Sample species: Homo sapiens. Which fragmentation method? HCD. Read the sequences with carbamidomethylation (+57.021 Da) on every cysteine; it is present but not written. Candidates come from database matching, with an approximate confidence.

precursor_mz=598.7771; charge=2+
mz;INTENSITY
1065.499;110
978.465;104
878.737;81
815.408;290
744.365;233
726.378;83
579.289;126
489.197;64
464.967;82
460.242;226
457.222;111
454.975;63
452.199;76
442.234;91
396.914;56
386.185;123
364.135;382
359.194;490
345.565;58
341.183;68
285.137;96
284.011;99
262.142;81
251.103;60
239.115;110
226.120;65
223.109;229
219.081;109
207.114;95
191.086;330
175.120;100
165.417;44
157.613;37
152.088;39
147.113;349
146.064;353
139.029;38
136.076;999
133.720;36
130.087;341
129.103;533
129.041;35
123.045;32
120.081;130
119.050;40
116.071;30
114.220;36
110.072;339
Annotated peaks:
H immonium: 110.072
F immonium: 120.081
y1-H2O: 129.103
y1-NH3: 130.087
Y immonium: 136.076
y1: 147.113
a2: 191.086
b2: 219.081
internal-SY-CO: 223.109
internal-HT: 239.115
internal-SY: 251.103
y2: 262.142
internal-FH: 285.137
y3-H2O: 341.183
y3: 359.194
b3-H2O: 364.135
internal-FHT: 386.185
y4-H2O: 442.234
internal-AFHT: 457.222
y4: 460.242
y5-H2O: 579.289
y6: 744.365
y7: 815.408
y8: 978.465
y9: 1065.499
Proposed peptide: MSYAFHTPDK (99%)
Molecular formula: C54H77N13O16S
Theoretical neutral mass: 1195.5332 Da
Precursor error: +5.4 ppm
Cleavages seen: 8 of 9
Source protein: Beta-adrenergic receptor kinase 1 (GRK2, P25098)
Order not fixed by the main ion series: F5-H6